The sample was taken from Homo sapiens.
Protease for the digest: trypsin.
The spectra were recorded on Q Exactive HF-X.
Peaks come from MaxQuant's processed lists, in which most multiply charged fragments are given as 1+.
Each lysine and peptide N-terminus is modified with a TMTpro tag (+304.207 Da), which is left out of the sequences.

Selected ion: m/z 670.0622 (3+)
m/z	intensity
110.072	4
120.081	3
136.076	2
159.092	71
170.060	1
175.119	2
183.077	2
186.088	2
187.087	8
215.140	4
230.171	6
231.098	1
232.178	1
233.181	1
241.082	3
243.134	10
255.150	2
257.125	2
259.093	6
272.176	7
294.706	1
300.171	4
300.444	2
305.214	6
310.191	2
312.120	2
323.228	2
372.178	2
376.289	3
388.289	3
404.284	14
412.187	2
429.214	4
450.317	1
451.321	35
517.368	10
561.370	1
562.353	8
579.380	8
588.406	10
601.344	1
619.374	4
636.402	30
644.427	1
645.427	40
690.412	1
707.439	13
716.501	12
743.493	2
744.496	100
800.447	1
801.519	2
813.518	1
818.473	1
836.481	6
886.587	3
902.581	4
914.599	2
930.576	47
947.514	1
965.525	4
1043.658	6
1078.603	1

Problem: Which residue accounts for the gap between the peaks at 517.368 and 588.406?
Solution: That is a gap of 71.038, so it matches alanine (A) (residue mass 71.037).

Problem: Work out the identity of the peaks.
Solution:
159.092 → Imm-W
186.088 → int. GQ
215.140 → int. LE-CO
231.098 → int. EE-CO
241.082 → int. EE-H2O
243.134 → int. LE
257.125 → int. AGQ
259.093 → int. EE
272.176 → int. WL-CO
300.171 → int. WL
305.214 → tag ion
310.191 → y3-NH3++
372.178 → int. LEE
376.289 → a1
404.284 → b1
429.214 → int. WLE
451.321 → y1
517.368 → b2
561.370 → y2-H2O
562.353 → y2-NH3
579.380 → y2
588.406 → b3
619.374 → y3-NH3
636.402 → y3
645.427 → b4
690.412 → y4-NH3
707.439 → y4
716.501 → a5
744.496 → b5
818.473 → y5-H2O
836.481 → y5
902.581 → a6
930.576 → b6
947.514 → y6-H2O
965.525 → y6
1043.658 → b7
1078.603 → y7

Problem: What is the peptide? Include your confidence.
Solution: VIAGVWLEEAGQK (0.99)